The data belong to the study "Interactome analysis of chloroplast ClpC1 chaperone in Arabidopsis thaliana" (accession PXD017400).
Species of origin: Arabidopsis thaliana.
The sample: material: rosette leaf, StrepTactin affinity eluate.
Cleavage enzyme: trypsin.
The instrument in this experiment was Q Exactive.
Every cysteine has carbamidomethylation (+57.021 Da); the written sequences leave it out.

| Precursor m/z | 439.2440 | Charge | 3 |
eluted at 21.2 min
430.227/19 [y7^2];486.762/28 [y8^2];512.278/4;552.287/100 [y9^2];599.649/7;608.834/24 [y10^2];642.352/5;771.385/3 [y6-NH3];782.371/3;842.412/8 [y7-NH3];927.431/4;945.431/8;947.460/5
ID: VIMLAQEEARR
Assignment confidence: 90%
Next best: none close
Mods: none
Elemental formula: C55H98N18O17S
Calculated monoisotopic mass: 1314.7078 Da
Backbone bonds with an ion: 4 of 10
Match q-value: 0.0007
Organism: Arabidopsis thaliana